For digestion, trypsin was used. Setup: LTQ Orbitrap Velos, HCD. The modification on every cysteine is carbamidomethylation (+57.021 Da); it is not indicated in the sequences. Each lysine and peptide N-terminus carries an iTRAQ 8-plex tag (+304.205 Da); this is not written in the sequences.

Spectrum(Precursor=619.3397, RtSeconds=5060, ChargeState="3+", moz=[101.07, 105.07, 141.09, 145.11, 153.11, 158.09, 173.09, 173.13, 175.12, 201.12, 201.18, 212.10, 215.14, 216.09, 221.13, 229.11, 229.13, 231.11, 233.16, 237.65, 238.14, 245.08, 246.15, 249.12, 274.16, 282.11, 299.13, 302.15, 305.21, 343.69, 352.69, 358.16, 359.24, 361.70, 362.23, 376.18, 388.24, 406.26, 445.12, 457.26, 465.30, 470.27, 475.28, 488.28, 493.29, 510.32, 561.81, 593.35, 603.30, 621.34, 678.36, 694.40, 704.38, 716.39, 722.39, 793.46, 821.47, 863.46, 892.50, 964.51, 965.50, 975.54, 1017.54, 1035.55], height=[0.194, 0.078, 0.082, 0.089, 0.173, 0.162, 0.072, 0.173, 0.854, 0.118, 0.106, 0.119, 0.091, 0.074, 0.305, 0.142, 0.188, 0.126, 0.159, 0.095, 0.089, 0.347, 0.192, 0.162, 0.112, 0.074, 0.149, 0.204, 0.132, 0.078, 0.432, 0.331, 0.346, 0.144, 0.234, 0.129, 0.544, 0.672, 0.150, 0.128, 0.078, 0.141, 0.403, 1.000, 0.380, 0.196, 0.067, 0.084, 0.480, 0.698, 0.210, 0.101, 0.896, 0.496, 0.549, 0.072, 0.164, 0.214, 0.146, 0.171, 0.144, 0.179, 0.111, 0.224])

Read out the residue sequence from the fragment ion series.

Taking the precursor at m/z 619.3397 with its charge of 3+, we get a neutral mass of 1854.997 Da.

With water plus a proton (19.018) as the starting point, the y ladder from the C-terminus reads:
y1 175.12: +156.10 = R
y2 246.15: +71.03 = A
y3 359.24: +113.09 = L/I
y4 488.28: +129.04 = E
y5 603.30: +115.02 = D
y6 716.39: +113.09 = L/I
y7 863.46: +147.07 = F
y8 964.51: +101.05 = T
y9 1035.55: +71.04 = A
Interval from the last y ion to the full peptide (MH+): 820.45 = a gap, not read here

b series, N-terminal end first, starting from the mass of a proton (1.007):
b1 406.26: +405.25 = T with the terminal +304.21
b2 493.29: +87.03 = S
b3 621.34: +128.05 = Q
b4 722.39: +101.05 = T
b5 821.47: +99.08 = V
b6 892.50: +71.03 = A

It matches TSQTVATFLDELAR, which is 1854.999 Da by calculation. The masses do not tell L from I, so that choice is not read from the ladders.

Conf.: 99%
Annotated peaks:
y1: 175.12
y2: 246.15
y3: 359.24
y4: 488.28
y5: 603.30
y5(2+): 302.15
y6: 716.39
y7: 863.46
y8: 964.51
y9: 1035.55
b1: 406.26
b2: 493.29
b3: 621.34
b4: 722.39
b5: 821.47
b6: 892.50
y1-NH3: 158.09
y2-NH3: 229.13
y4-H2O: 470.27
y9-H2O: 1017.54
b2-H2O: 475.28
b4-H2O: 704.38
b7-H2O: 975.54
a2: 465.30
a3: 593.35
a4: 694.40
a5: 793.46
int. AT: 173.09
int. TV-CO: 173.13
int. TV: 201.12
int. SQ: 216.09
int. TF-CO: 221.13
int. LD: 229.11
int. TF-H2O: 231.11
int. DE: 245.08
int. TF: 249.12
int. LDE: 358.16
int. FLD: 376.18
imm. Q: 101.07
cleaved tag: 305.21
y8 M+1: 965.50